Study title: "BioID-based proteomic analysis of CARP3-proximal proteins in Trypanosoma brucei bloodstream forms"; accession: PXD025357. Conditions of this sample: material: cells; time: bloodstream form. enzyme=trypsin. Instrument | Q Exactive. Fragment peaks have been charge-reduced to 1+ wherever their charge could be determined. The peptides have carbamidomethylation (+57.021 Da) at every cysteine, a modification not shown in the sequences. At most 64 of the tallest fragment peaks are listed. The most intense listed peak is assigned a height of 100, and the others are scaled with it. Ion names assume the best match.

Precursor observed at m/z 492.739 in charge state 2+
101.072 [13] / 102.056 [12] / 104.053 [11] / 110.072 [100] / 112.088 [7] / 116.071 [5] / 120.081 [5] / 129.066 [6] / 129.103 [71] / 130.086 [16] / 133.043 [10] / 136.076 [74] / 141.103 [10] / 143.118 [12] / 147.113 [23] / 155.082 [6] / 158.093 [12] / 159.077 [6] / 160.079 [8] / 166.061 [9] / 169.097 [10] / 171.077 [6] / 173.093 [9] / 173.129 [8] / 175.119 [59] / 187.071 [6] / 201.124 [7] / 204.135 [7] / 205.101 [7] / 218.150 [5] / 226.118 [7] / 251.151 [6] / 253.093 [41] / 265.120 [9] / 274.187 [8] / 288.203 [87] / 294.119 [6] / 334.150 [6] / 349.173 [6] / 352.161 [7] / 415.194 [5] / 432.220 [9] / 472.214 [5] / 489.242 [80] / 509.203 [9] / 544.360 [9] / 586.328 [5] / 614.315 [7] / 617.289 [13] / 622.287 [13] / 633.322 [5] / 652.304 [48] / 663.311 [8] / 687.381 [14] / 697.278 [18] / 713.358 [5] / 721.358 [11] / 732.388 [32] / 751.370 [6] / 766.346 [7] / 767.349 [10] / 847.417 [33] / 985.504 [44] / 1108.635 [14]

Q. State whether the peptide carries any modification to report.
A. No, none.

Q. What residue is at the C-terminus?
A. R = arginine.

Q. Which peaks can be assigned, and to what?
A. 175.119: y1 +R, 288.203: y2 +I, 633.322: y5 +ETD, 732.388: y6 +V, 847.417: y7 +D, 253.093: b2 +HD, 352.161: b3 +V, 697.278: b6 +ETD, 158.093: y1-NH3, 334.150: b3-H2O, 102.056: imm. E, 110.072: imm. H, 112.088: imm. R-NH3

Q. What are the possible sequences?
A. HDVETDIR
ID confidence: 0.99
Close rivals: n/a

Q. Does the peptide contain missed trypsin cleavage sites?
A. No missed cleavages.

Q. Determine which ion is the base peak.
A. Identity of m/z 110.072: imm. H - the immonium ion of histidine.

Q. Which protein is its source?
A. Dynein heavy chain, putative (Tb08.28L1.260, Q57YY8), residues 1312 to 1319.